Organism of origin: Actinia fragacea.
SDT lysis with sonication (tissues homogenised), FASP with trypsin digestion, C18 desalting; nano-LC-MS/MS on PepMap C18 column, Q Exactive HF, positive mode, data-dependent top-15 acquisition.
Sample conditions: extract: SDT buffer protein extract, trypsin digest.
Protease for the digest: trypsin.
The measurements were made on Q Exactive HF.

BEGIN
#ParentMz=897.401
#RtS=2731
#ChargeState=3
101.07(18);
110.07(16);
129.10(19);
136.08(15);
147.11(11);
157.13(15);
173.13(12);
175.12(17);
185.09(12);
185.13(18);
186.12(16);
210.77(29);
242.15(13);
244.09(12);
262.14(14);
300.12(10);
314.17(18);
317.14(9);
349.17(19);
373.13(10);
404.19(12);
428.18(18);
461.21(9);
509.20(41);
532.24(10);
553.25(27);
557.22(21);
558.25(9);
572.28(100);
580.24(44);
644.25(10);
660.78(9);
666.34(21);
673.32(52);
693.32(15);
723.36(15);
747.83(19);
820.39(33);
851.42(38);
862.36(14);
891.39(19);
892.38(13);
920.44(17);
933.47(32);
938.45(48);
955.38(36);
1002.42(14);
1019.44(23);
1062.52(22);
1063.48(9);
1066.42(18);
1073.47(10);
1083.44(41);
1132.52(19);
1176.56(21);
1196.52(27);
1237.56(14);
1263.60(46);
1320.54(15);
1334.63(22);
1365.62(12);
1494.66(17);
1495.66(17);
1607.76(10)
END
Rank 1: NVMHALGQSPSDQEIQDM[+15.9949]IAC[+57.0215]SDK - 99%
Chemical formula: C108H176N32O42S3; Share of listed intensity explained: 58%; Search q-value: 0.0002; Protein: Calmodulin-like isoform X1 (LOC116309065, A0A6P8J5S5); Location: 72-95; Observed mass: 2689.181 Da
Identified fragments:
imm(Q)	101.07
imm(H)	110.07
y1-18	129.10
y1	147.11
internal AL-28	157.13
internal SP	185.09
internal AL	185.13
a2	186.12
internal IQ	242.15
internal DQ	244.09
y2	262.14
internal PSD	300.12
y3	349.17
internal DQE	373.13
internal PSDQ	428.18
y4	509.20
b5	553.25
internal PSDQE	557.22
y5	580.24
b6	666.34
y6	693.32
b7	723.36
b14^2	747.83
b8	851.42
p-18^3	891.39
b9-18	920.44
b9	938.45
y8	955.38
y9-64	1019.44
y9-17	1066.42
y9	1083.44
y10-64	1132.52
y10	1196.52
b12	1237.56
b13	1365.62
b14	1494.66
b14 isotope	1495.66
b15	1607.76